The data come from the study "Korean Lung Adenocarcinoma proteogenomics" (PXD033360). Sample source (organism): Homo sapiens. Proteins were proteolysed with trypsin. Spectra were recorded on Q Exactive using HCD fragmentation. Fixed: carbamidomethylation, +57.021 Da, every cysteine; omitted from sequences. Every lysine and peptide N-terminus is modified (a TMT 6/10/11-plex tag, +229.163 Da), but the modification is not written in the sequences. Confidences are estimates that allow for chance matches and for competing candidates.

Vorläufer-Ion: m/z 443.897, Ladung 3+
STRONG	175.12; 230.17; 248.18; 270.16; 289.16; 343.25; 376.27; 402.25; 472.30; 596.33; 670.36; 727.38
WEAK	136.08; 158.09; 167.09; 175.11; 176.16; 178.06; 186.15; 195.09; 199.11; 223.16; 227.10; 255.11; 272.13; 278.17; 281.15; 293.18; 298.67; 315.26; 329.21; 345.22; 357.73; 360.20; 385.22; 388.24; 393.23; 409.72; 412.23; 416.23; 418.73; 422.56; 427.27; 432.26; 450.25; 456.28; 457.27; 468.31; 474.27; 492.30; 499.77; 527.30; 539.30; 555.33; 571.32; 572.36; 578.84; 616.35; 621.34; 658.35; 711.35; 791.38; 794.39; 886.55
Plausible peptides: {"LEM[Oxidation]DGHLNR": "99%"}
Chemical formula: C52[13C]4H93N16[15N]O18S; Calculated mass: 1328.6710 Da; Matched intensity: 66%; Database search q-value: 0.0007; Taxon: Homo sapiens; Measured neutral mass: 1328.669 Da
Assignments: 158.09 [y(1)-NH3]; 167.09 [internal GH-CO]; 175.12 [y(1)]; 195.09 [internal GH]; 230.17 [tag ion]; 270.16 [y(4)++]; 272.13 [y(2)-NH3]; 289.16 [y(2)]; 298.67 [y(5)++]; 315.26 [a(1)]; 343.25 [b(1)]; 385.22 [y(3)-NH3]; 402.25 [y(3)]; 422.56 [precursor-CH4SO+++]; 472.30 [b(2)]; 539.30 [y(4)]; 555.33 [b(3)-CH4SO]; 596.33 [y(5)]; 670.36 [b(4)-CH4SO]; 711.35 [y(6)]; 727.38 [b(5)-CH4SO]; 791.38 [b(5)]; 794.39 [y(7)-CH4SO]